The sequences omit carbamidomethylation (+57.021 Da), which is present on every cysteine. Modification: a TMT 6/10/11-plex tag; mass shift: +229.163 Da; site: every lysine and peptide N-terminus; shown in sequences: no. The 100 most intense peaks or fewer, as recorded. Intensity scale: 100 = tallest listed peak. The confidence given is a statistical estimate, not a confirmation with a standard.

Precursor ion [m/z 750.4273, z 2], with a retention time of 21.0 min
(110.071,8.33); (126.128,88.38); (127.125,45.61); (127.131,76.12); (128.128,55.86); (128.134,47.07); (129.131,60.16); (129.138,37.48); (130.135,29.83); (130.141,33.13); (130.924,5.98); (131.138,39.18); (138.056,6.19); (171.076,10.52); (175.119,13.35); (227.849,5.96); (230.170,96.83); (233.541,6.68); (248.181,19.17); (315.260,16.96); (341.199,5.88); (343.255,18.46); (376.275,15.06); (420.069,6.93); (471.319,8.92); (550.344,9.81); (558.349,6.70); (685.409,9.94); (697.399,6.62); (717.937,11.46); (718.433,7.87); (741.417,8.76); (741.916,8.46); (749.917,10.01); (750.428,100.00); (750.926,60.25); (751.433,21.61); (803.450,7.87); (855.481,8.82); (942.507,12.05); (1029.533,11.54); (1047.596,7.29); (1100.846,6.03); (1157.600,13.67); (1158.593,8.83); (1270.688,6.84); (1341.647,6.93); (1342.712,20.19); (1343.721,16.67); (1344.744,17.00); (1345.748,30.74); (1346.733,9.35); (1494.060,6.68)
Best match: IQSSGTFSSK
How sure: 99%
Modified residues: only the fixed ones
Molecular formula: C60[13C]8H112N14[15N]2O21
Monoisotopic mass: 1498.8397 Da
Precursor error: +0.2 ppm
Matched intensity: 78%
Bond coverage: 7 of 9
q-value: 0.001
Protein's organism: Homo sapiens
Neutral mass: 1498.840 Da
Peptide ends: one end was not made by the enzyme
Stretches of unproven order: G5-T6
Assignments: 376.275 y1; 550.344 y3; 697.399 y4; 855.481 y6; 942.507 y7; 1029.533 y8; 1157.600 y9; 343.255 b1; 471.319 b2; 558.349 b3; 803.450 b6; 315.260 a1; 741.417 parent-H2O++; 750.428 parent++; 230.170 whole tag; 126.128 tag reporter; 127.125 tag reporter; 127.131 tag reporter; 128.128 tag reporter; 128.134 tag reporter; 129.131 tag reporter; 129.138 tag reporter; 130.135 tag reporter; 130.141 tag reporter; 131.138 tag reporter; 741.916 parent-H2O++ 13C; 750.926 parent++ 13C; 751.433 parent++ 13C2

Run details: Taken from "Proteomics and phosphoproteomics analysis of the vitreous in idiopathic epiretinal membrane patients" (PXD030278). In terms of species, the sample is from Homo sapiens. The sample: material: vitreous humor. The proteins were cleaved with trypsin. Mass spectrometer: Orbitrap Exploris 480. Fragmentation method: HCD.